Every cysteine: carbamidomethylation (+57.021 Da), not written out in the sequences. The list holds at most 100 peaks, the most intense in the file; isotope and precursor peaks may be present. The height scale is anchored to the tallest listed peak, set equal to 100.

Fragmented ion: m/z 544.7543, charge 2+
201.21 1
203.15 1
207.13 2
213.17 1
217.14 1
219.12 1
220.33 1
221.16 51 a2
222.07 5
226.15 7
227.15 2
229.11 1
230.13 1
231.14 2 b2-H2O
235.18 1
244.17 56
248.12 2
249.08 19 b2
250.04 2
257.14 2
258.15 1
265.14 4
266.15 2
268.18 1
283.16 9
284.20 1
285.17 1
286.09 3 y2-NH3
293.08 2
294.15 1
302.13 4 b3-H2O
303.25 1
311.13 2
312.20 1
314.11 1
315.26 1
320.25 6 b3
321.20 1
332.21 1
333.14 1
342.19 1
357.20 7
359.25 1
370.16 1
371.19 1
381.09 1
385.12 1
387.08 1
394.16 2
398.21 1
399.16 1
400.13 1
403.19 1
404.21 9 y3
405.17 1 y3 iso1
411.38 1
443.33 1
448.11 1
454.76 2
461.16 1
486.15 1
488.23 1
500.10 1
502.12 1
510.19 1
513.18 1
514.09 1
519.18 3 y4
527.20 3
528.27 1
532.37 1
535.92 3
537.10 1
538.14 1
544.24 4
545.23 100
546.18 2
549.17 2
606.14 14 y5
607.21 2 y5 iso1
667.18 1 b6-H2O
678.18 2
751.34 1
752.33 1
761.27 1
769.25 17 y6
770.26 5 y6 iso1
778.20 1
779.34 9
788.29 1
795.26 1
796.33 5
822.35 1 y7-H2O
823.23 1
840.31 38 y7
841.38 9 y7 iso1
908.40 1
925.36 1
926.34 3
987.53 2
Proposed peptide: TFAYSDTQR
How sure: 0.99
Also possible: -
Elemental formula: C47H69N13O17
Monoisotopic mass: 1087.4934 Da
Cleavages seen: 5 of 8
Organism: Bacillus subtilis
Order taken from the database: T1-F2, T7-R9

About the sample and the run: The sample analysed here came from Bacillus subtilis subsp. subtilis NCIB 3610 = ATCC 6051 = DSM 10. Sample conditions: strain: NCIB 3610; material: pellicle biofilm cells; time: 32 h. The sample was digested using trypsin. Fragmented by HCD. Fragment tolerance: 0.5 m/z.